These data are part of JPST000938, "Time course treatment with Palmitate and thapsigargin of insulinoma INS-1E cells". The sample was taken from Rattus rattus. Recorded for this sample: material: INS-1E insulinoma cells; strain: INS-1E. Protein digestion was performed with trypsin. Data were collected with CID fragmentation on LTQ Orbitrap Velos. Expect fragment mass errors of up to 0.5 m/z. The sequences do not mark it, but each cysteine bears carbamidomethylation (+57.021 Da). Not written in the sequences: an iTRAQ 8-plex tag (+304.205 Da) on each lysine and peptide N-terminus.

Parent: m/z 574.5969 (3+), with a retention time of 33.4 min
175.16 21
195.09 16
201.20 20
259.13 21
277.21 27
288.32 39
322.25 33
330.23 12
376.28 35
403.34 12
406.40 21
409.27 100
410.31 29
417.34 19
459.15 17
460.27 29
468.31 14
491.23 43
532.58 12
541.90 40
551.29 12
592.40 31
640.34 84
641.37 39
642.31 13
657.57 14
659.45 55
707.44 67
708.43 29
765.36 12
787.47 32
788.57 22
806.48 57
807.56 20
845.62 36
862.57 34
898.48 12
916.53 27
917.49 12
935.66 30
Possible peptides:
#1 TGEDVEM[Oxidation]ACSFR 0.99
PTMs: oxidation on M7
Calculated mass: 1720.7703 Da
Error: -0.8 ppm
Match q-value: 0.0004
Neutral mass: 1720.769 Da
Assignments:
mz,ion
175.16,y1
322.25,y2
406.40,b1
409.27,y3
410.31,y3 iso1
459.15,y7++ or b6-H2O++
468.31,b6++
541.90,b7++
551.29,y4-H2O
592.40,b3
640.34,y5
641.37,y5 iso1
657.57,b9++
707.44,b4
708.43,b4 iso1
765.36,b11-H2O++
787.47,y6
806.48,b5
807.56,b5 iso1
916.53,y7
917.49,y7 iso1
935.66,b6